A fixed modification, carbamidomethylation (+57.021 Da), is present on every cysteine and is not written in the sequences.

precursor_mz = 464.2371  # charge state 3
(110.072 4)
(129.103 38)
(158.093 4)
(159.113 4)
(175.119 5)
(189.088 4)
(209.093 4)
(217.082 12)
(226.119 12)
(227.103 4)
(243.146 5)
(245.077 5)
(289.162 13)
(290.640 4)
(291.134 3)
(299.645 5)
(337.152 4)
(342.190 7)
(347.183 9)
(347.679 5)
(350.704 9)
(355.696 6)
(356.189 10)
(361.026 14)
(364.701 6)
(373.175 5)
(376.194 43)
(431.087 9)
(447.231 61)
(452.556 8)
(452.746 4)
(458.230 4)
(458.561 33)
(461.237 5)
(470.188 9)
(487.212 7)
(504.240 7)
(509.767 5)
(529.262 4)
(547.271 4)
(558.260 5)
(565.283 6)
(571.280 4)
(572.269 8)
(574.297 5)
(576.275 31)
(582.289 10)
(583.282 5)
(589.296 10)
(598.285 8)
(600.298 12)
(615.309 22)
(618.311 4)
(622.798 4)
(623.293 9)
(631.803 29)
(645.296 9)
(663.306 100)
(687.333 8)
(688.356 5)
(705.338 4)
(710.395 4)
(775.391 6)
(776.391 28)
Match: KDENKLSEASGGR, firm
Modified residues: none
Formula: C55H95N19O23
Precursor error: +3.3 ppm
Bonds covered: 10 of 12
Protein match: Zinc finger CCCH domain-containing protein 15 (ZC3H15, Q8WU90)
Taxon: Homo sapiens
Measured neutral mass: 1389.689 Da
Fragment ions:
(110.072 4) <?>
(129.103 38) <?>
(158.093 4) <y1-NH3>
(159.113 4) <?>
(175.119 5) <y1>
(189.088 4) <int(SE-CO)>
(209.093 4) <?>
(217.082 12) <int(SE)>
(226.119 12) <b2-H2O>
(227.103 4) <b2-NH3>
(243.146 5) <int(NK)>
(245.077 5) <int(DE)>
(289.162 13) <y3>
(290.640 4) <?>
(291.134 3) <?>
(299.645 5) <b5-NH3^2>
(337.152 4) <?>
(342.190 7) <?>
(347.183 9) <?>
(347.679 5) <?>
(350.704 9) <?>
(355.696 6) <b6-H2O^2>
(356.189 10) <b6-NH3^2>
(361.026 14) <?>
(364.701 6) <b6^2>
(373.175 5) <b3>
(376.194 43) <y4>
(431.087 9) <?>
(447.231 61) <y5>
(452.556 8) <?>
(452.746 4) <y9^2>
(458.230 4) <precursor-H2O^3>
(458.561 33) <precursor-NH3^3>
(461.237 5) <?>
(470.188 9) <b4-NH3>
(487.212 7) <b4>
(504.240 7) <?>
(509.767 5) <y10^2>
(529.262 4) <?>
(547.271 4) <?>
(558.260 5) <y6-H2O>
(565.283 6) <y11-H2O^2>
(571.280 4) <b11-H2O^2>
(572.269 8) <?>
(574.297 5) <?>
(576.275 31) <y6>
(582.289 10) <?>
(583.282 5) <?>
(589.296 10) <?>
(598.285 8) <b5-NH3>
(600.298 12) <?>
(615.309 22) <b5>
(618.311 4) <?>
(622.798 4) <y12-H2O^2>
(623.293 9) <y12-NH3^2>
(631.803 29) <y12^2>
(645.296 9) <y7-H2O>
(663.306 100) <y7>
(687.333 8) <?>
(688.356 5) <?>
(705.338 4) <?>
(710.395 4) <?>
(775.391 6) <?>
(776.391 28) <y8>

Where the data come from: Material from Homo sapiens was analysed. Frag. method: HCD.